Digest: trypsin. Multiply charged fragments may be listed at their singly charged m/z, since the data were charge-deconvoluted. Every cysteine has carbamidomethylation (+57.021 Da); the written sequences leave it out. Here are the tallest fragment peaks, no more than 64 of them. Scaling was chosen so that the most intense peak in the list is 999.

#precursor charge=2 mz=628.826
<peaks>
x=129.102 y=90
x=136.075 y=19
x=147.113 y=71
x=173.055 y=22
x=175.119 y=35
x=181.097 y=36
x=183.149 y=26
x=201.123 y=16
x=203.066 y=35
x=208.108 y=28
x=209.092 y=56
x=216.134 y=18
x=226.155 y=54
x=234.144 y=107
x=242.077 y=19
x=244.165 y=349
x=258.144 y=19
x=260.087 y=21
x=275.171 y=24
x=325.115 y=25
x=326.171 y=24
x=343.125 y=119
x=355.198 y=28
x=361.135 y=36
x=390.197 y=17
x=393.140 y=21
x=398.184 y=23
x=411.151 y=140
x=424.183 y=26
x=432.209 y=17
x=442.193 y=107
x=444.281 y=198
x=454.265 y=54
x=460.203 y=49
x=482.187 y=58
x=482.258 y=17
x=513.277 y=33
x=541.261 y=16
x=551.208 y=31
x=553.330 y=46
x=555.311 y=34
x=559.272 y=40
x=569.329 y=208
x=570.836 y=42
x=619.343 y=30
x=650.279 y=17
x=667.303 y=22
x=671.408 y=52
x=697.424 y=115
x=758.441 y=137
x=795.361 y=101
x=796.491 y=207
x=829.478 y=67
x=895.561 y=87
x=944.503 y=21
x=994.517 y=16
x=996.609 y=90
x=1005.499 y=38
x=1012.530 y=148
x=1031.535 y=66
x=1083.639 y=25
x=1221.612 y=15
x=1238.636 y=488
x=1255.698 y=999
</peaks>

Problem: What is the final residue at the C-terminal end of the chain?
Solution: K = lysine.

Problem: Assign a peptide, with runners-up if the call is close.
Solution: QPSDASVQPISK
Match probability: 99%
Competing matches: nothing close

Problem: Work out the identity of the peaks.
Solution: y1-H2O = 129.10 | y1 = 147.11 | b2-H2O = 208.11 | b2-NH3 = 209.09 | y2-H2O = 216.13 | y2 = 234.14 | int. ASV = 258.14 | int. SDAS = 361.14 | b4-NH3 = 411.15 | y4 = 444.28 | b5-NH3 = 482.19 | y5-NH3 = 555.31 | b7-H2O = 667.30 | y6 = 671.41 | y7 = 758.44 | b8-H2O = 795.36 | y8 = 829.48 | y9 = 944.50 | b10-H2O = 1005.50 | y10 = 1031.54

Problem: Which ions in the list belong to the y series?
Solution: y1, y2, y4, y6, y7, y8, y9 and y10.